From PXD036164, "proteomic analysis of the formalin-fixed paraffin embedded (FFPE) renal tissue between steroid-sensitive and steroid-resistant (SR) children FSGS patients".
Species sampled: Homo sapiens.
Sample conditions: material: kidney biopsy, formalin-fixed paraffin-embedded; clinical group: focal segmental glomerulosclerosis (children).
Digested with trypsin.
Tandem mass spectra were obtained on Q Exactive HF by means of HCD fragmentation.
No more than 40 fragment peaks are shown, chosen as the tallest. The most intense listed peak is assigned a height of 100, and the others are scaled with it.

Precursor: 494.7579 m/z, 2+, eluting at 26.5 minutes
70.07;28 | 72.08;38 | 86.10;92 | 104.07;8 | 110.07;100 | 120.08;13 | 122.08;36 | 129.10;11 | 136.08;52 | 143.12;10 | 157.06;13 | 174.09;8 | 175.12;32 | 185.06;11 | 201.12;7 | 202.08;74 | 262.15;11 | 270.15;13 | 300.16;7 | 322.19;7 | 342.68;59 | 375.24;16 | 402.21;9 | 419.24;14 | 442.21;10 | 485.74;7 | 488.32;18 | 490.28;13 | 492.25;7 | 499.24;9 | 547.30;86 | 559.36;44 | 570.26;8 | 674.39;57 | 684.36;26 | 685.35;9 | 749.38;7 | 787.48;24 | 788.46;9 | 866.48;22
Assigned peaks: 70.07 is P immonium, 86.10 is L/I immonium, 110.07 is H immonium, 120.08 is F immonium, 136.08 is Y immonium, 175.12 is y1+, 322.19 is y2+, 342.68 is y6++, 402.21 is y3-NH3+, 419.24 is y3+, 442.21 is b3+, 485.74 is precursor-H2O++, 490.28 is y4+, 499.24 is b4+, 547.30 is y5+, 570.26 is b5+, 684.36 is y6+
Best match: (fo)-LYHGAPFR [fairly confident, 85%]
Chemical formula: C47H65N13O11
Calculated mass: 987.4927 Da
Precursor mass error: +8.7 ppm
Backbone bonds with an ion: 6 of 7
Source protein: Guanidino acid hydrolase, mitochondrial (AGMAT, Q9BSE5)
Taxon: Homo sapiens